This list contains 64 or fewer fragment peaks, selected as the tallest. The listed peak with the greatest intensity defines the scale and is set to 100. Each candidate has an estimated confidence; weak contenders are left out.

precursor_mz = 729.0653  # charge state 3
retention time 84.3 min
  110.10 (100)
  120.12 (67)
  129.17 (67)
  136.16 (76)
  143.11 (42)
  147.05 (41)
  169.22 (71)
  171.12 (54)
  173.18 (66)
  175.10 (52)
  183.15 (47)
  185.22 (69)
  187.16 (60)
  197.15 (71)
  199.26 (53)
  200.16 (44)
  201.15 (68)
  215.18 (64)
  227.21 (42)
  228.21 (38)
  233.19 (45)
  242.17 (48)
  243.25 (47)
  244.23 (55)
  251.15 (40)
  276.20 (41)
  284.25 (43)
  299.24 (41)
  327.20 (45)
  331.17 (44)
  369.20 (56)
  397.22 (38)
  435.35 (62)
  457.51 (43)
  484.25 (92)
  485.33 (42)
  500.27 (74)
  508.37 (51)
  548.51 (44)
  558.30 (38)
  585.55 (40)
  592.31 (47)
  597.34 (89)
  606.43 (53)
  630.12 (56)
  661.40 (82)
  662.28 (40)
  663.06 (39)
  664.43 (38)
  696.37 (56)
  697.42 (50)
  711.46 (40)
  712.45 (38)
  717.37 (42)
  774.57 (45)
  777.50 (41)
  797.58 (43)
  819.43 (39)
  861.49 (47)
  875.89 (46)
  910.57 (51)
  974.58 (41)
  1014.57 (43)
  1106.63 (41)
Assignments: 110.10 -> immonium H | 175.10 -> y1 | 185.22 -> b2 | 435.35 -> y3 or b4 | 508.37 -> b9++ | 548.51 -> b5 | 606.43 -> b11++ | 661.40 -> y5 | 662.28 -> y5 iso1 | 774.57 -> y6 | 777.50 -> b7 | 819.43 -> y14++ | 861.49 -> y7 | 875.89 -> y15++ or b16++ | 974.58 -> y8
Best match: IAIHLNDTHPVLSIPELM[Oxidation]R
Assignment confidence: 99%
Modifications: oxidation on M18
Formula: C97H161N27O28S
Monoisotopic mass: 2184.1725 Da
Mass error: +0.7 ppm
Cleavages seen: 9 of 18
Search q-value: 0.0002
Order taken from the database: I1-A2, I3-L5, N6-D7, T8-H9, P10-V11, P15-M18

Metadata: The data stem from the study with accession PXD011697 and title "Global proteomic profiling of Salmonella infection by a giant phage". Sample organism: Salmonella phage SPN3US. Cells pelleted, boiled in SDS buffer, separated on 12% SDS-PAGE, each lane cut into six slices, reduced (TCEP), alkylated (iodoacetamide), trypsin digested in gel; HPLC-ESI-MS/MS on Orbitrap Fusion Lumos. Recorded for this sample: material: cells; medium: M9CA medium with glucose. Protease for the digest: trypsin. Data acquired on Orbitrap Fusion Lumos. Fragment tolerance: 0.5 m/z.